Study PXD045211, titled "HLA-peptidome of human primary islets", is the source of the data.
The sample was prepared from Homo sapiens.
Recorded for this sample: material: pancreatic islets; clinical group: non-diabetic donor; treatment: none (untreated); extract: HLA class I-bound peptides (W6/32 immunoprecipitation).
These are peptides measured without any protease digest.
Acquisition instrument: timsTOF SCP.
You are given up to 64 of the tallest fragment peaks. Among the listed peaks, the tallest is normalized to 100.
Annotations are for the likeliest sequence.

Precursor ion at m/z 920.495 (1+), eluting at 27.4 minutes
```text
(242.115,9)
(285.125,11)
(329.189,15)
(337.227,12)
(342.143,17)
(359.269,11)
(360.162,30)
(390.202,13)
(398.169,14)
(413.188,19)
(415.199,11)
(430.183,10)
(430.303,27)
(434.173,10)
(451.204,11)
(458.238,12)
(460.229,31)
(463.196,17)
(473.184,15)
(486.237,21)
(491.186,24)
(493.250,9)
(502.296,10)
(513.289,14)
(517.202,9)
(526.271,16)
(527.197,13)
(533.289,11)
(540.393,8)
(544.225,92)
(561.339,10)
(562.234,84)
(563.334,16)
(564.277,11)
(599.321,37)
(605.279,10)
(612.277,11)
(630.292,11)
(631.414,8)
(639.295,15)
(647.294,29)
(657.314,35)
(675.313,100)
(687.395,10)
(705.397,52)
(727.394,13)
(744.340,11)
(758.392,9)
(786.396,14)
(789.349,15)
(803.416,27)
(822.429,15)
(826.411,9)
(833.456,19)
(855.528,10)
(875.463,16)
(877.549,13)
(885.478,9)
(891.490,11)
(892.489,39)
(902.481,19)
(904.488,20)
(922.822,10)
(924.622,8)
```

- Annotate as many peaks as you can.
  b4-H2O+	342.143
y3+	359.269
b4+	360.162
y4+	430.303
a5+	463.196
b5-H2O+	473.184
b5+	491.186
b6-H2O+	544.225
y5+	561.339
b6+	562.234
b7-H2O+	657.314
b7+	675.313
y7-H2O+	687.395
y7+	705.397
b8-NH3+	786.396
b8+	803.416
y8+	833.456
parent-H2O+	902.481

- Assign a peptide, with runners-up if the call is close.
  {"SQSGMALKV": 0.99}

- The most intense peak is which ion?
  The peak at m/z 675.313 is b7+: the first 7 residues (SQSGMAL), charge 1+.

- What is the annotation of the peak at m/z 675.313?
  m/z: 675.313 | Ion: b7+ | Description: the first 7 residues (SQSGMAL), charge 1+